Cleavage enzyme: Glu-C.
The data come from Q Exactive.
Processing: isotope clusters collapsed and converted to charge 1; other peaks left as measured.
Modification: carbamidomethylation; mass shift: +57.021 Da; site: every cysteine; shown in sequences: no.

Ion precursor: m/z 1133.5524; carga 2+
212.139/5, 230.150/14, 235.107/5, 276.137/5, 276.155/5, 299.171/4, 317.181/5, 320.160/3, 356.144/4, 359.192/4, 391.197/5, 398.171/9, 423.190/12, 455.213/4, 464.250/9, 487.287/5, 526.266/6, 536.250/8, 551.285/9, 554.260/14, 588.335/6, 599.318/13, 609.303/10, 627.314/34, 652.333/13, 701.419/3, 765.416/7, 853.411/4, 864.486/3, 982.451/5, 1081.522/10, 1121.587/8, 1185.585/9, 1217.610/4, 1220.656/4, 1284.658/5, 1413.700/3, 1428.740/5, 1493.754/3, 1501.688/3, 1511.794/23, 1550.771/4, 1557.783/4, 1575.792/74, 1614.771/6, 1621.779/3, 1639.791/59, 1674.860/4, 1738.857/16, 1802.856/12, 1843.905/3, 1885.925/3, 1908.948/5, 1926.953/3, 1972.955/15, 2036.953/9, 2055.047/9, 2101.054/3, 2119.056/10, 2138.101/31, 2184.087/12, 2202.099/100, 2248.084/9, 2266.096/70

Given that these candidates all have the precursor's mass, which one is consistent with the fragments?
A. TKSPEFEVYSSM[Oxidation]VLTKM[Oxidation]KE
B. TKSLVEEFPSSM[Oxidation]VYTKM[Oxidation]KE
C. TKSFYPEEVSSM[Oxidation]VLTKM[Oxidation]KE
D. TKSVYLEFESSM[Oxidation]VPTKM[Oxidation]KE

Which one? C, TKSFYPEEVSSM[Oxidation]VLTKM[Oxidation]KE. Number of matched b and y ions: 15 for A, 10 for B, 23 for C and 10 for D.

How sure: almost certain
Ions assigned: 212.139 = b2-H2O; 230.150 = b2; 276.155 = y2; 299.171 = b3-H2O; 317.181 = b3; 356.144 = internal PEE; 359.192 = y3-CH4SO; 398.171 = internal SFY; 423.190 = y3; 455.213 = internal PEEV; 464.250 = b4; 487.287 = y4-CH4SO; 526.266 = internal KSFY; 551.285 = y4; 588.335 = y5-CH4SO; 599.318 = a5; 609.303 = b5-H2O; 627.314 = b5; 652.333 = y5; 701.419 = y6-CH4SO; 765.416 = y6; 853.411 = b7; 864.486 = y7; 982.451 = b8; 1081.522 = b9; 1121.587 = y10-CH4SO; 1185.585 = y10; 1220.656 = y11-CH4SO; 1284.658 = y11; 1413.700 = y12; 1501.688 = b13; 1550.771 = b14-CH4SO; 1575.792 = y14-CH4SO; 1614.771 = b14; 1621.779 = y14-H2O; 1639.791 = y14; 1738.857 = y15-CH4SO; 1802.856 = y15; 1843.905 = b16; 1885.925 = y16-CH4SO; 1926.953 = b17-CH4SO; 1972.955 = b17-H2O; 2036.953 = y17; 2055.047 = b18-CH4SO; 2101.054 = y18-CH4SO; 2119.056 = b18; 2266.096 = p